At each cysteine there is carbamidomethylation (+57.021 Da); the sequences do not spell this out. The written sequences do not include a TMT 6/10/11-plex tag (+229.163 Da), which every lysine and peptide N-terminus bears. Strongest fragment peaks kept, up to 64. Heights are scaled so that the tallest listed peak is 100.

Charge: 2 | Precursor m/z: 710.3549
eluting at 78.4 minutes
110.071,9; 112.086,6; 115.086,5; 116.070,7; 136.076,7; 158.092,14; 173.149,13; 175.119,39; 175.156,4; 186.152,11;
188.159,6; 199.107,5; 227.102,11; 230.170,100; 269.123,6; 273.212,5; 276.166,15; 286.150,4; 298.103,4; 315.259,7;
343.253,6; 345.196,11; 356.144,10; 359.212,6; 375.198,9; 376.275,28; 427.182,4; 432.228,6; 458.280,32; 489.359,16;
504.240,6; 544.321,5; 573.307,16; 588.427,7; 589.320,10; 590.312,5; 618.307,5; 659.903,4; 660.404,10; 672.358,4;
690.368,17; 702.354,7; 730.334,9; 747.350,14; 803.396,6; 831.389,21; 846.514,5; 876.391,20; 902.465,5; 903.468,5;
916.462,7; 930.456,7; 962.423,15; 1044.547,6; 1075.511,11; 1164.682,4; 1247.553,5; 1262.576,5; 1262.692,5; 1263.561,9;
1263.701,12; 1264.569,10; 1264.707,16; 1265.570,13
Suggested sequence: DSWEEIQQR 99%
PTMs: only the fixed ones; Calculated monoisotopic mass: 1418.6993 Da; Protein: Brefeldin A-inhibited guanine nucleotide-exchange protein 2 (ARFGEF2, Q9Y6D5); Precursor neutral mass: 1418.695 Da; Stretches of unproven order: I6-Q8
Fragment assignments: 112.086 [imm R-NH3]; 158.092 [y1-NH3]; 175.119 [y1]; 230.170 [cleaved tag]; 286.150 [y2-NH3]; 345.196 [b1]; 432.228 [b2]; 544.321 [y4]; 590.312 [a3]; 618.307 [b3]; 747.350 [b4]; 876.391 [b5]; 1075.511 [y8]

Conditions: The sample originates from Homo sapiens. Sample conditions: strain: KKU-055; material: biliary tract cancer cells; extract: whole proteome. The proteins underwent trypsin digestion. The peptides were measured on Q Exactive.